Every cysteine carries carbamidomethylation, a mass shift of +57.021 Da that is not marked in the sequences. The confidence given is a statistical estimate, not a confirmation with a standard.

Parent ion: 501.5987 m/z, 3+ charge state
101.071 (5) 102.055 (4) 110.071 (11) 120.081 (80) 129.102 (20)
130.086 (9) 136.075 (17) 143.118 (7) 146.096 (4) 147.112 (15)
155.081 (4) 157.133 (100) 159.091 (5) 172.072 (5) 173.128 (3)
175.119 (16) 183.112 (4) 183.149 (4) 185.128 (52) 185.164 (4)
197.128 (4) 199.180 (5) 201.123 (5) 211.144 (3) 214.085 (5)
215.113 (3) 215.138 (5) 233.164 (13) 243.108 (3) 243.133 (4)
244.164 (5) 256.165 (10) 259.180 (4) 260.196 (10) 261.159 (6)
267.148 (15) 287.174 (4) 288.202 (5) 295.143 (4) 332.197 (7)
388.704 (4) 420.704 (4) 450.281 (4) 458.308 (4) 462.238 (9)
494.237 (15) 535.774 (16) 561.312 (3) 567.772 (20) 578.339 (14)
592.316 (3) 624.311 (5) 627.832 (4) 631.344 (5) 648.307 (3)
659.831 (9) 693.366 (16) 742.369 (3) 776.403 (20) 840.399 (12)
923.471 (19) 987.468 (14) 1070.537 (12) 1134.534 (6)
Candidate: ALALFFM(ox)DQFRK [0.99]
Molecular formula: C71H107N17O17S | Calculated monoisotopic mass: 1501.7752 Da | Mass error: -0.6 ppm | Order not fixed by the main ion series: A1-L2, F10-R11
Fragment matches: y1 +K (147.112), y3 +FR (450.281), y4 +Q (578.339), y5 +D (693.366), y6 +M(ox) (840.399), y6++ (420.704), y7 +F (987.468), y7++ (494.237), y8 +F (1134.534), y8++ (567.772), y9++ +L (624.311), y10++ +A (659.831), b2 +AL (185.128), b3 +A (256.165), y1-H2O (129.102), y1-NH3 (130.086), y4-NH3 (561.312), y6-CH4SO (776.403), y6-CH4SO++ (388.704), y7-CH4SO (923.471), y7-CH4SO++ (462.238), y8-CH4SO (1070.537), y8-CH4SO++ (535.774), y9-CH4SO++ (592.316), y10-CH4SO++ (627.832), a2 (157.133), int LF-CO (233.164), int LF (261.159), int FF-CO (267.148), int FF (295.143), int ALF (332.197), immonium Q (101.071), immonium F (120.081)

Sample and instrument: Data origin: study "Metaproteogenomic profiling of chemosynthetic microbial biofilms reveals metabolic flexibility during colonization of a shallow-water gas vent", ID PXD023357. Conditions of this sample: organism: microbial mat metagenome (Epsilon- and Gammaproteobacteria); material: filamentous microbial biofilm; setting: shallow-water marine gas vent, about 3 m depth; extract: total protein, Laemmli buffer and urea, in-gel trypsin digest; method: label-free nanoLC-MS/MS, C18, Q Exactive HF, data-dependent acquisition. enzyme=trypsin.